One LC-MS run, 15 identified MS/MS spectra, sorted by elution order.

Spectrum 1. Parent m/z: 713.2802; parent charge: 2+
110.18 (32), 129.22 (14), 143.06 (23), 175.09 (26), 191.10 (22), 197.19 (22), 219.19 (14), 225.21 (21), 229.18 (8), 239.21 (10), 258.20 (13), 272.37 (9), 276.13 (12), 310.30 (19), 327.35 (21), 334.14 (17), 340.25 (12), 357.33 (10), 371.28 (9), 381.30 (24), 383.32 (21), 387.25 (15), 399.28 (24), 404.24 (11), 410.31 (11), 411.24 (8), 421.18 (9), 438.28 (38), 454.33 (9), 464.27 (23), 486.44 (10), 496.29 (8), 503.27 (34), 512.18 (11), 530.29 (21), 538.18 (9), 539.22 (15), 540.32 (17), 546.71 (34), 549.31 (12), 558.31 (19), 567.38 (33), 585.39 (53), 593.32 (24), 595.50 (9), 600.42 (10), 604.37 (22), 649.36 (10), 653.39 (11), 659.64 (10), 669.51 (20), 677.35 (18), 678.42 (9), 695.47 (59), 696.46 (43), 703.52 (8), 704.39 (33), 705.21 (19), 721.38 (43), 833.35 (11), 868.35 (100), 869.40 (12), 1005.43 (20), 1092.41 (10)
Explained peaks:
mz,ion
868.35,y6
721.38,y5
546.71,y8++
503.27,y7++
704.39,precursor-H2O++
110.18,Imm-H
175.09,y1
593.32,y4
464.27,y3
191.10,a2
604.37,y9++
530.29,a5
1005.43,y7
558.31,b5
677.35,a6
540.32,b5-H2O
334.14,b3
219.19,b2
869.40,y6 isotope
833.35,b7
1092.41,y8
421.18,b4
Putative IDs:
- SMDSHFQEC[+57.0215]ER, 99%
Cleavages seen: 8 of 10; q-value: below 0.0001; Species: Salmonella phage; Order not shown by the fragments: S1-M2, C9-E10

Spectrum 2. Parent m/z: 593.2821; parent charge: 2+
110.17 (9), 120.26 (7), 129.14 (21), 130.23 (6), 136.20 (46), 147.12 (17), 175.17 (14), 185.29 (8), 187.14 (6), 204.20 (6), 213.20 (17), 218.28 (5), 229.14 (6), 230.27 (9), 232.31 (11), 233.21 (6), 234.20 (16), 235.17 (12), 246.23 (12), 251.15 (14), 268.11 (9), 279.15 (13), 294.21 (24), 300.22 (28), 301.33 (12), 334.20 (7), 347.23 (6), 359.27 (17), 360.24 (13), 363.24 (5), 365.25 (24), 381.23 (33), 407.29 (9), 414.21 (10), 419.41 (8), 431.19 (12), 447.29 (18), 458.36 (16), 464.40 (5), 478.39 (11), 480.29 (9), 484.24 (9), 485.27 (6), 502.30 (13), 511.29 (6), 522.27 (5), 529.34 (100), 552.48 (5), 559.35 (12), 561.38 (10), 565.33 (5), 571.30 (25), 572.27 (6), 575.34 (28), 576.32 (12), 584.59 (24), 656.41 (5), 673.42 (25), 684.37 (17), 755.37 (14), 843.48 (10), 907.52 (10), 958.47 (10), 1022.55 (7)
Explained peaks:
mz,ion
673.42,y6
584.59,precursor-H2O++
359.27,y3
458.36,y4
175.17,y1
251.15,a2
279.15,b2
246.23,y2
559.35,y5
907.52,y8
1022.55,y9
229.14,y2-NH3
656.41,y6-NH3
Putative IDs:
- YDSM[+15.9949]NTVLAR, 99%
Cleavages seen: 8 of 9; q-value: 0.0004; Species: Salmonella phage; Order not shown by the fragments: S3-M4

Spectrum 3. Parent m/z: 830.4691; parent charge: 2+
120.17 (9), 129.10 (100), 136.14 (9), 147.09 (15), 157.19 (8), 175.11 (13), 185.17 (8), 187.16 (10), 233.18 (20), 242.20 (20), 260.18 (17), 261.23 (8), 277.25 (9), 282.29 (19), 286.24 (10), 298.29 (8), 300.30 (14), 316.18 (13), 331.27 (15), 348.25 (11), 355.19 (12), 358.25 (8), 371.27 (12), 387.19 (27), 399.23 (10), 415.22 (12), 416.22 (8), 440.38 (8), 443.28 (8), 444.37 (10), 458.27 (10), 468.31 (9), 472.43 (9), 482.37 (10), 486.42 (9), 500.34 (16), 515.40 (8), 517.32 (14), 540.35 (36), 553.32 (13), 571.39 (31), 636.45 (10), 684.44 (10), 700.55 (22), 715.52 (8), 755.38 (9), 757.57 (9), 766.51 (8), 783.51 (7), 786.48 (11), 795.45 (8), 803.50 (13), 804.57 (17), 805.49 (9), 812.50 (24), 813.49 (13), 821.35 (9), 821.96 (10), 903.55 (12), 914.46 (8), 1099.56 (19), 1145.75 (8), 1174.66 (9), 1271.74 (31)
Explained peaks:
mz,ion
129.10,y1-H2O
1271.74,y11
700.55,y12++
233.18,a2
804.57,y7
500.34,y4-NH3
147.09,y1
517.32,y4
371.27,b3-H2O or y3-H2O
786.48,y7-H2O
458.27,a4
636.45,y11++ or b11++
486.42,b4
805.49,y7 isotope
468.31,b4-H2O
821.35,precursor-H2O++
1174.66,y10
715.52,a6
Putative IDs:
- FLKPEQITADKLEK, 90%
Cleavages seen: 6 of 13; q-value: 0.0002; Order not shown by the fragments: F1-L2, E5-I7, T8-D10, K11-E13

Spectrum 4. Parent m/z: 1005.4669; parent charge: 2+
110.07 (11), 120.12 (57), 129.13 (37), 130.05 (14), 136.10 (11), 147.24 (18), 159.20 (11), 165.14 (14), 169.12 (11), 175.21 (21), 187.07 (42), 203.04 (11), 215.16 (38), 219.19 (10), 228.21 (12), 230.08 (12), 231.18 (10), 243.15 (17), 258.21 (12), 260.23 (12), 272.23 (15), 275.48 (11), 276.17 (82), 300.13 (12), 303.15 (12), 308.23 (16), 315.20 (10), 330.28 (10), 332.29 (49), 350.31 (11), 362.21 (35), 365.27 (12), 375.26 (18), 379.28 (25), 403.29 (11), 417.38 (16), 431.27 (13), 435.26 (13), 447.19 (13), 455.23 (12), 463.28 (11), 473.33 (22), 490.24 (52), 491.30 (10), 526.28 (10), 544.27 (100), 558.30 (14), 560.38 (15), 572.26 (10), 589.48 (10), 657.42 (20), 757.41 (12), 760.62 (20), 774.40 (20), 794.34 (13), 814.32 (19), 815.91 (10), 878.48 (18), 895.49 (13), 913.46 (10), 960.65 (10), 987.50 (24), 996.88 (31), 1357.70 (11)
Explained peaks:
mz,ion
544.27,y5
120.12,Imm-F
490.24,b4
332.29,y3
187.07,a2
215.16,b2
129.13,y1-H2O
362.21,b3
996.88,precursor-H2O++
473.33,b4-NH3
657.42,y6
147.24,y1
878.48,y8-NH3
794.34,y7
895.49,y8
447.19,y4
258.21,y2-NH3
136.10,Imm-Y
110.07,Imm-H
589.48,b5
315.20,y3-NH3
491.30,b4 isotope
526.28,y5-H2O
572.26,b5-NH3 or y10++
Putative IDs:
- DVFQVDYTM[+15.9949]THLPDGQK, 99%
Cleavages seen: 11 of 16; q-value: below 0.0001; Species: Salmonella phage; Order not shown by the fragments: D1-V2, D6-M9, G15-Q16

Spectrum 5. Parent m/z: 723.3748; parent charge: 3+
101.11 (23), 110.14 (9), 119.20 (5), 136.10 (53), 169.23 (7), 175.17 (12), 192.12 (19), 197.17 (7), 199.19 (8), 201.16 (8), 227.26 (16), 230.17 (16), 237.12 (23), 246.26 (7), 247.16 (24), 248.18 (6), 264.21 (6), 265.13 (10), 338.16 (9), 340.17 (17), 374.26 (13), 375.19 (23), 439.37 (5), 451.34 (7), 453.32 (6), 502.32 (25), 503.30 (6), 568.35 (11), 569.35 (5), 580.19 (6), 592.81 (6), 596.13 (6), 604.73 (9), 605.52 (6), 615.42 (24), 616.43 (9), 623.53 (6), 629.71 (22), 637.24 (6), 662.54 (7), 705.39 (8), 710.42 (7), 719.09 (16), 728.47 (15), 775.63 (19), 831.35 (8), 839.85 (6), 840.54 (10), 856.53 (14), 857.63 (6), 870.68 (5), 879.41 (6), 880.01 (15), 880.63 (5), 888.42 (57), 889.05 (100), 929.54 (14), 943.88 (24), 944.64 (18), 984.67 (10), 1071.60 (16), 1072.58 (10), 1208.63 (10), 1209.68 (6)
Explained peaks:
mz,ion
888.42,y15++
136.10,Imm-Y
502.32,y4
247.16,b2-H2O
615.42,y5
375.19,b3-H2O
237.12,a2
775.63,y13++
1071.60,y9
719.09,y12++
728.47,y6
856.53,y7
374.26,y3
175.17,y1
984.67,y8
265.13,b2
1072.58,y9 isotope
1208.63,y10
616.43,y5 isotope
604.73,y10++
110.14,Imm-H
662.54,y11++
197.17,b3++
246.26,y2
857.63,y7 isotope
503.30,y4 isotope
839.85,y14++
1209.68,y10 isotope
Putative IDs:
- YTQPELLDHSQQLIQQAR, 99%
Cleavages seen: 16 of 17; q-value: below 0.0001; Order not shown by the fragments: Y1-T2

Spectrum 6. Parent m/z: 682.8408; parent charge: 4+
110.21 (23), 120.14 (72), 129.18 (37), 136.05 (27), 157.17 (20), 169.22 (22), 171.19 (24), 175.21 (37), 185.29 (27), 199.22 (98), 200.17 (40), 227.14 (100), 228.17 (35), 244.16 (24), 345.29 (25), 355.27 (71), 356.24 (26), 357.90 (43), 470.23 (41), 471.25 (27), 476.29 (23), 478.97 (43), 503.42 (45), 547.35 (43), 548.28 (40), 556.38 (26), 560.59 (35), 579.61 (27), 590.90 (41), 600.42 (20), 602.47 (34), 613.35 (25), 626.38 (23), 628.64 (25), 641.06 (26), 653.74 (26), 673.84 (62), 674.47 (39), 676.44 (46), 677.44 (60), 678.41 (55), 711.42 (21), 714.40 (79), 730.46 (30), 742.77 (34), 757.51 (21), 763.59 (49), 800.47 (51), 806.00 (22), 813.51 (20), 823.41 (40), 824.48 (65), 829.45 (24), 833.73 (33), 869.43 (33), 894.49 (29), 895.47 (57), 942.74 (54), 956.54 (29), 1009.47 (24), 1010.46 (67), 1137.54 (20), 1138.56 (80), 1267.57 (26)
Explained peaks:
mz,ion
714.40,y8
120.14,Imm-F
942.74,y18++
763.59,y22+++
357.90,y8++
129.18,y1-H2O
730.46,y15++
956.54,y10-H2O
653.74,y13++
556.38,y6
613.35,y7
110.21,Imm-H
711.42,y20+++
157.17,b3++
Putative IDs:
- QALQGVTFHMRPGEMAFLTGHSGAGK, 90%
Cleavages seen: 9 of 25; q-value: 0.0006; Order not shown by the fragments: Q1-L3, G5-V6, T7-F8, H9-R11, P12-G13, E14-L18, H21-K26

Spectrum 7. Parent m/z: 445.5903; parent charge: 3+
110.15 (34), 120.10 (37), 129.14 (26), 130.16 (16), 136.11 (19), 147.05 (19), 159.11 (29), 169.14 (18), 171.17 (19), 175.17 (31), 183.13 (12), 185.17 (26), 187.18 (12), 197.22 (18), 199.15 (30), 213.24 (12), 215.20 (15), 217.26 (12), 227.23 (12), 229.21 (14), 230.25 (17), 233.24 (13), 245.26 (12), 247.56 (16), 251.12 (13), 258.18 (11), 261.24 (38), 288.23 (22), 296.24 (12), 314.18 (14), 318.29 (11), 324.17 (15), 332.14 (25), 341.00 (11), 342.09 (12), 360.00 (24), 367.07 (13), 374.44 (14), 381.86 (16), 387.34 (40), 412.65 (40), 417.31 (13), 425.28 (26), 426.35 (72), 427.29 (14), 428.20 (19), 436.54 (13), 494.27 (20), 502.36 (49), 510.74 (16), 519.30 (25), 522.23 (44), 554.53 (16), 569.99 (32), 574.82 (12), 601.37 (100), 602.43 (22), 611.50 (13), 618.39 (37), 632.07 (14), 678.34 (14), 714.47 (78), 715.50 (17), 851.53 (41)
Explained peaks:
mz,ion
601.37,y5
714.47,y6
426.35,y7++
502.36,y4
851.53,y7
412.65,y10+++
387.34,y3
618.39,y10++
110.15,Imm-H
569.99,y9++
175.17,y1
159.11,Imm-W
519.30,y8++
602.43,y5 isotope
288.23,y2
169.14,a2
197.22,b2
715.50,y6 isotope
417.31,b7++ or y7-H2O++
Putative IDs:
- VPTWHIVDVIR, 99%
Cleavages seen: 10 of 10; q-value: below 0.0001; Species: Salmonella phage; Order not shown by the fragments: none

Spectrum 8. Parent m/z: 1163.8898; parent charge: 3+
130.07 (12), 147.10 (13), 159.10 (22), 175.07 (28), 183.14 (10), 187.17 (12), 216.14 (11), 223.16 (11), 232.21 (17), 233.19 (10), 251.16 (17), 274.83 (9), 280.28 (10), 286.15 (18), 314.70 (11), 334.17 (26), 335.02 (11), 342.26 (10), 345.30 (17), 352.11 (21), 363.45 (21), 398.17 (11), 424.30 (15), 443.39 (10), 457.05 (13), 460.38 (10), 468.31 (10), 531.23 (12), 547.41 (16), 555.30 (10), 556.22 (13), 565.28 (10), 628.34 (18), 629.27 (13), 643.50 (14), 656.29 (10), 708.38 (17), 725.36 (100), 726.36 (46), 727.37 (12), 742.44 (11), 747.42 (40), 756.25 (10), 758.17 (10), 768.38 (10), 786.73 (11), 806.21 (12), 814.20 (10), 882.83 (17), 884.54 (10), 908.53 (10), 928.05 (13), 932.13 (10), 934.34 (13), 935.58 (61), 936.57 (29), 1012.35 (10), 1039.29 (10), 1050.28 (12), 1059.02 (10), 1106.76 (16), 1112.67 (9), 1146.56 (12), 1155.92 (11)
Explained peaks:
mz,ion
725.36,y7
935.58,y9
726.36,y7 isotope
936.57,y9 isotope
175.07,y1
159.10,Imm-W
363.45,y7++
628.34,y6
708.38,y7-NH3
232.21,y2
345.30,y3
1106.76,y11
424.30,b4-H2O
531.23,y5
932.13,y18++
468.31,y9++
Putative IDs:
- IINTQGRPMC[+57.0215]PDDEVWVADADGNPLPPGEIGR, 90%
Cleavages seen: 9 of 31; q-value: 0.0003; Order not shown by the fragments: I1-E14, V15-D21, G22-N23, P24-L25, G28-E29

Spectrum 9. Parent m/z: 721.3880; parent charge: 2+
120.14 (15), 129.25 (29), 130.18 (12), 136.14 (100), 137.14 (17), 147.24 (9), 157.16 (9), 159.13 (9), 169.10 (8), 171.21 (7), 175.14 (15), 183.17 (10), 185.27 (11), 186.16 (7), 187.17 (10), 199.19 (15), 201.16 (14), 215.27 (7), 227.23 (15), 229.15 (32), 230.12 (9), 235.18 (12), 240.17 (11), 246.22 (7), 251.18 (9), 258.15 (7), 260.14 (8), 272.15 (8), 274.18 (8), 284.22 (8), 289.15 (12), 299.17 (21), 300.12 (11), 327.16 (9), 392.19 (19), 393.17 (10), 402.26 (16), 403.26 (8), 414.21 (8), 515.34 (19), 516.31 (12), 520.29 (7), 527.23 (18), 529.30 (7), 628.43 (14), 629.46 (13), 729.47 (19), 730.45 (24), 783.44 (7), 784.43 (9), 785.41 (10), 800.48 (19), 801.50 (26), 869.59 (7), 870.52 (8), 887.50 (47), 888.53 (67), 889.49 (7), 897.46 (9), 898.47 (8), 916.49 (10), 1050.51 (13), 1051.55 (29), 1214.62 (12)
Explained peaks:
mz,ion
136.14,Imm-Y
887.50,y8
229.15,b2
392.19,b3
729.47,y6
800.48,y7
515.34,y4
527.23,a4
402.26,y3
175.14,y1
201.16,a2
628.43,y5
1050.51,y9
289.15,y2
157.16,y1-H2O
272.15,y2-NH3
870.52,y8-NH3
783.44,y7-NH3
869.59,y8-H2O
Putative IDs:
- LDYYSATLLLNR, 99%
Cleavages seen: 10 of 11; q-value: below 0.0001; Order not shown by the fragments: L1-D2

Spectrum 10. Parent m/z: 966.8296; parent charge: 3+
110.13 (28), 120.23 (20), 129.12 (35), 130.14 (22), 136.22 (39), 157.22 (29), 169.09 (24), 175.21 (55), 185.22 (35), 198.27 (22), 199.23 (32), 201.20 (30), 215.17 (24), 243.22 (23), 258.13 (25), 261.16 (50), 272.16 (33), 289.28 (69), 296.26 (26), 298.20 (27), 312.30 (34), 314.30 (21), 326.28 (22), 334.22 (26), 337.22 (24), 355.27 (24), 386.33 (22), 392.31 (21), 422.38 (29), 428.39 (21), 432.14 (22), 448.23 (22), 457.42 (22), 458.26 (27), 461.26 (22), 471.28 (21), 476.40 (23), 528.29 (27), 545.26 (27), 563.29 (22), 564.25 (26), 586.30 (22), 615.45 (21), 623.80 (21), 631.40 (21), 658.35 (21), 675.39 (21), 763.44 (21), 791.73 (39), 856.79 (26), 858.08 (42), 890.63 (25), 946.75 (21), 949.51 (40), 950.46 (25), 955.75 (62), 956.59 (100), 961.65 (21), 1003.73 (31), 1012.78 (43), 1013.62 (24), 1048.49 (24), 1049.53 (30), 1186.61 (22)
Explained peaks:
mz,ion
955.75,y19++
175.21,y1
136.22,Imm-Y
185.22,b2
272.16,y2
157.22,a2 or y1-H2O
110.13,Imm-H
528.29,y5
545.26,b6-H2O
890.63,y9
1048.49,y11
563.29,b6
457.42,y4
386.33,y3
763.44,b8
675.39,y6
961.65,y10 or a10
120.23,Imm-F
Putative IDs:
- LAGTGYLSILPVDQGVEHSAGASFAANPR, 90%
Cleavages seen: 12 of 28; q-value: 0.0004; Order not shown by the fragments: L1-A2, G3-Y6, L7-S8, P11-H18, S19-A20, G21-S23

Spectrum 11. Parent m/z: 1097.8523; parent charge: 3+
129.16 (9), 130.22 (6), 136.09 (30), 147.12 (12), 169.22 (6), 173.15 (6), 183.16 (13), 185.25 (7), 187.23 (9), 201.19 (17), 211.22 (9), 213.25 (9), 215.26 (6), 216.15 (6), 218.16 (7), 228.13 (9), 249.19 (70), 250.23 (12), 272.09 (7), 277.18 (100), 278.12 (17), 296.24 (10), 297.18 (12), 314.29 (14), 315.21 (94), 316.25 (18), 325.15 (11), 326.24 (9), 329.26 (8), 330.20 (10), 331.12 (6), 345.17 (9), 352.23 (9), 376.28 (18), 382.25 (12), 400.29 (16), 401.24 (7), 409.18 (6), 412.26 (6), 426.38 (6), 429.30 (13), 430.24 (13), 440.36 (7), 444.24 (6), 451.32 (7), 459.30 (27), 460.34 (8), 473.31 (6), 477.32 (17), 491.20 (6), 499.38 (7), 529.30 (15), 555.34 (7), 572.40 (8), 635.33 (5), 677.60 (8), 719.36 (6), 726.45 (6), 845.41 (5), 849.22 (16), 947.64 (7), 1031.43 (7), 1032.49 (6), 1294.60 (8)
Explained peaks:
mz,ion
277.18,b2
315.21,y3
249.19,a2
136.09,Imm-Y
459.30,b4-H2O
376.28,b3
201.19,y2-NH3
477.32,b4
529.30,y5
430.24,y4
147.12,y1
297.18,y3-H2O
129.16,y1-H2O
572.40,b5-H2O
460.34,b4-H2O isotope
1031.43,y10
218.16,y2
412.26,y4-H2O
845.41,y8
Putative IDs:
- YLVTIDPLNTETSTFWQNHGESNDVDPAK, 90%
Cleavages seen: 10 of 28; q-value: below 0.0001; Order not shown by the fragments: Y1-L2, I5-H19, G20-E21, S22-D24

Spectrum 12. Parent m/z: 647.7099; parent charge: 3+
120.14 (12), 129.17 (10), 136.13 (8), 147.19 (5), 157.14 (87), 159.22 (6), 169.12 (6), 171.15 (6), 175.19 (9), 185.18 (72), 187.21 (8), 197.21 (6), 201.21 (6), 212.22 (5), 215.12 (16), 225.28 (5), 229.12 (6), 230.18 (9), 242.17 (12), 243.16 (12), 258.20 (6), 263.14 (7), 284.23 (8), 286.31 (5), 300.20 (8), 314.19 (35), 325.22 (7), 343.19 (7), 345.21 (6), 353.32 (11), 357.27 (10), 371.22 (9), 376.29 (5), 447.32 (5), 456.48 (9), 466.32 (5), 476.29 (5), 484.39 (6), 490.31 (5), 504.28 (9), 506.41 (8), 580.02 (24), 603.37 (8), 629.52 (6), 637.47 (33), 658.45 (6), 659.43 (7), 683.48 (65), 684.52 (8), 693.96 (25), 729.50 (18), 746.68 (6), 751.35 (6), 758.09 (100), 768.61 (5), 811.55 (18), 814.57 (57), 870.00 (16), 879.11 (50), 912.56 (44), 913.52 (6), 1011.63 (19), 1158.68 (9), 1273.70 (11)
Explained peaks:
mz,ion
758.09,y14++
157.14,a2 or y1-H2O
185.18,b2
683.48,y6
814.57,y15++
879.11,y16++
912.56,y8
314.19,b3
637.47,y11++
693.96,y12++
580.02,y10++
1011.63,y9
729.50,y13++
811.55,y7
870.00,y16-H2O++
120.14,Imm-F
1273.70,y11
1158.68,y10
175.19,y1
684.52,y6 isotope
345.21,y3
913.52,y8 isotope
484.39,b5
286.31,a3
466.32,b5-H2O
Putative IDs:
- ALELGAIDFVTKPQLGIR, 99%
Cleavages seen: 13 of 17; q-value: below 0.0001; Order not shown by the fragments: A1-L2, P13-L15, G16-I17

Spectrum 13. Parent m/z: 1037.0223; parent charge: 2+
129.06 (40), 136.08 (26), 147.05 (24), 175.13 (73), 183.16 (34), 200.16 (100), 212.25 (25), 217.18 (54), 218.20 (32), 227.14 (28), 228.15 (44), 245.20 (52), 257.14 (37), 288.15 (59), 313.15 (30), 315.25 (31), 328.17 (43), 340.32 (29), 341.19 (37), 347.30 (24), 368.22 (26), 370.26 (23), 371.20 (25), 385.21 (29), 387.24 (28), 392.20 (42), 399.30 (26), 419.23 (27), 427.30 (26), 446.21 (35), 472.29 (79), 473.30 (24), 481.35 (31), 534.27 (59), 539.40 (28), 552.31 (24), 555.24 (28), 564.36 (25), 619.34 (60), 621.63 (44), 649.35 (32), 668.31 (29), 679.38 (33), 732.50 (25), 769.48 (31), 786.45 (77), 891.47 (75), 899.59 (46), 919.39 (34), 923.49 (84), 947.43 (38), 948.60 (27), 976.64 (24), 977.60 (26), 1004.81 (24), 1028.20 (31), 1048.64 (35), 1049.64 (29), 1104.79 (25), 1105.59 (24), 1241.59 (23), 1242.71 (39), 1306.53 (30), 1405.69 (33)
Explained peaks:
mz,ion
200.16,a2
923.49,y15++
472.29,b4
786.45,y6
175.13,y1
619.34,b5
534.27,y4
288.15,y2
899.59,y7
228.15,b2
649.35,y5
1028.20,precursor-H2O++
387.24,y3
473.30,b4 isotope
370.26,y3-NH3
Putative IDs:
- NIPFM[+15.9949]SGPQWLHDFVLR, 85%
- NIPYMSGPQWLHDFVLR, 15%
Different peptides fit this precursor.
Cleavages seen: 10 of 16; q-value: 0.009; Order not shown by the fragments: N1-I2, P3-F4, S6-W10

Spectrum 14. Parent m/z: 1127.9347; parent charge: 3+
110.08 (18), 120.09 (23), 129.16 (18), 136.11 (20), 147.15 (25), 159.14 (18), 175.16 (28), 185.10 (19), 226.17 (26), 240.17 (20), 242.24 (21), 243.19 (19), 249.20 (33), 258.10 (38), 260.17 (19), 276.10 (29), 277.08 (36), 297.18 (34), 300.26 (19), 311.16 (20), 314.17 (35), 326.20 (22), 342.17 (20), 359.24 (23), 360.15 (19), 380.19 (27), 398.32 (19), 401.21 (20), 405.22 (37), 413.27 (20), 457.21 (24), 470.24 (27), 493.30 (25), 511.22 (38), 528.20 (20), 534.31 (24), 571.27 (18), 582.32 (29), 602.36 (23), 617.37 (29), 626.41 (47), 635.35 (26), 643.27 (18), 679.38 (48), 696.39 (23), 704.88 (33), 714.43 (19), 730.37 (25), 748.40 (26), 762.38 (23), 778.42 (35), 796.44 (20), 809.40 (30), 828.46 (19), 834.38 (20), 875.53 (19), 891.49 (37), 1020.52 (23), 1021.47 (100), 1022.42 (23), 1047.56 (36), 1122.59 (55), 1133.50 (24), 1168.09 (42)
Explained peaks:
mz,ion
1021.47,y9
1122.59,y10
626.41,y5
1168.09,y21++
405.22,b3
1047.56,b8
277.08,b2
314.17,y5++
249.20,a2
617.37,b5-H2O
635.35,b5
748.40,b6
730.37,b6-H2O
147.15,y1
534.31,b4
120.09,Imm-F
1022.42,y9 isotope
242.24,y2-H2O
796.44,y7
136.11,Imm-Y
260.17,y2
159.14,Imm-W
110.08,Imm-H
129.16,y1-H2O
Putative IDs:
- FEQETLWLPQATIANLYQITPQAVTQHIK, 90%
Cleavages seen: 12 of 28; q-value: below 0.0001; Order not shown by the fragments: F1-E2, W7-L8, P9-I19, P21-Q22, A23-V24, T25-H27

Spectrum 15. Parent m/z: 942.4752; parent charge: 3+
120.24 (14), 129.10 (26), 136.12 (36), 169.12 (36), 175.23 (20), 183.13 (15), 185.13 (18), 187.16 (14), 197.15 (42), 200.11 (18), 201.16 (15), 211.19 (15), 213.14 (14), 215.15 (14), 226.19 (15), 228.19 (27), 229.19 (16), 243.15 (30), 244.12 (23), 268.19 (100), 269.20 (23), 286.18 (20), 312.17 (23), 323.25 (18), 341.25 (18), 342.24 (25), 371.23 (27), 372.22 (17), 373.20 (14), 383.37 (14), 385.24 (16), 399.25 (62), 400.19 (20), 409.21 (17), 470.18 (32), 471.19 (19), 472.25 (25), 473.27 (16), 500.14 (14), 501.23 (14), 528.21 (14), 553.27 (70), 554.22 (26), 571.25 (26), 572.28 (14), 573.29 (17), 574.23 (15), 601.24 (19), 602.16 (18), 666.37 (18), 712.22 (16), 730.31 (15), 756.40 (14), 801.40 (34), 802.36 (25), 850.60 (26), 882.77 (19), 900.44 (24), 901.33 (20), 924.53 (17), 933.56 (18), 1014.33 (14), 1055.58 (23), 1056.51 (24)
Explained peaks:
mz,ion
801.40,y7
129.10,y1-H2O
472.25,y4 or b5
900.44,y8
601.24,y5
323.25,y3-H2O
341.25,y3
573.29,b6
730.31,y6
Putative IDs:
- LGAMVTINQVIDQETAQLVAEEMGHK, 90%
Cleavages seen: 6 of 25; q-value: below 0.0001; Order not shown by the fragments: L1-T6, I7-L18, E22-M23, G24-K26

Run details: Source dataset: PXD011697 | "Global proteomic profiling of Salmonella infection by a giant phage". The sample was sourced from Salmonella phage SPN3US. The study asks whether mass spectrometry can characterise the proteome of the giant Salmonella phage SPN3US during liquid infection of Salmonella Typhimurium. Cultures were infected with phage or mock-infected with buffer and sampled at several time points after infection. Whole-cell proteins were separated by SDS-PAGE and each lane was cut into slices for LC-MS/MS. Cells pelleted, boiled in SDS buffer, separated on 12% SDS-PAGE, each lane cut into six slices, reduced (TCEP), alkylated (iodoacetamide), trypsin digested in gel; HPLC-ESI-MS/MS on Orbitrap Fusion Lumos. Experimental condition: material: cells; medium: M9CA medium with glucose. Digestion: trypsin. The instrument used was Orbitrap Fusion Lumos. Low-resolution MS/MS; allow 0.5 m/z on fragment masses.